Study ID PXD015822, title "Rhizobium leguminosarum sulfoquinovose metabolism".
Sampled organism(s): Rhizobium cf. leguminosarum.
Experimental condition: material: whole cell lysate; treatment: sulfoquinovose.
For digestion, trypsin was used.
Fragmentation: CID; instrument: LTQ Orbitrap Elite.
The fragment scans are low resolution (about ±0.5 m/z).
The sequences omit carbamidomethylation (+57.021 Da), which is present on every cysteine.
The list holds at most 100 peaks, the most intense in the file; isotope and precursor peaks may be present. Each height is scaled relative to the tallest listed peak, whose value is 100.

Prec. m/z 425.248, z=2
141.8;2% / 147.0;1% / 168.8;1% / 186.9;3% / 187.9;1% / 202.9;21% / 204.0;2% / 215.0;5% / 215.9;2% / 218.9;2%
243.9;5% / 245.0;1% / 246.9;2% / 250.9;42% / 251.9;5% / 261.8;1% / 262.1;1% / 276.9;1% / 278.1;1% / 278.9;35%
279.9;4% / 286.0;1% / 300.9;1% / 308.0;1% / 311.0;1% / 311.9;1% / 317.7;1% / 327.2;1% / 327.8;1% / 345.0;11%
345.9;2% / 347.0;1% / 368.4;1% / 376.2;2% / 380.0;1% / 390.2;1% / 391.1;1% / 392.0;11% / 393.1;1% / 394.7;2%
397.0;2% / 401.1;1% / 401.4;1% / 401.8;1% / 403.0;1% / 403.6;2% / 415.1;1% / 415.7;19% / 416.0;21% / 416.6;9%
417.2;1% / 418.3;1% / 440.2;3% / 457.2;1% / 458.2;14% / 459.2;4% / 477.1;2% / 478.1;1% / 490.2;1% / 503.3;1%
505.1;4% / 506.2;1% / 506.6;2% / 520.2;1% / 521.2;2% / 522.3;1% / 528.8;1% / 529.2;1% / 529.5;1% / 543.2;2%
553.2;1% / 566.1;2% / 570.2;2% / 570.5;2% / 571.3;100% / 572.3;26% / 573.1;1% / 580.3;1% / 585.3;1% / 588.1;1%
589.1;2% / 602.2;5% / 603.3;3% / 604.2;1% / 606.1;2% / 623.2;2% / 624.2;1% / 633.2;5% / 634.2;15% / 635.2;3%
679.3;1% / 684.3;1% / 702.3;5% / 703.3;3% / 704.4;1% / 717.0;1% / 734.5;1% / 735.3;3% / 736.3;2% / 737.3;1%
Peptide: FMLLTPK
Certainty: 0.99
Calculated mass: 848.4830 Da
Bond coverage: 5 of 6
Neutral mass: 848.481 Da
Order taken from the database: P6-K7
Fragment matches: 243.9 is y2 | 250.9 is a2 | 278.9 is b2 | 345.0 is y3 | 392.0 is b3 | 393.1 is b3 isotope | 416.0 is prec-H2O++ | 440.2 is y4-H2O | 458.2 is y4 | 459.2 is y4 isotope | 477.1 is a4 | 505.1 is b4 | 506.2 is b4 isotope | 571.3 is y5 | 572.3 is y5 isotope | 702.3 is y6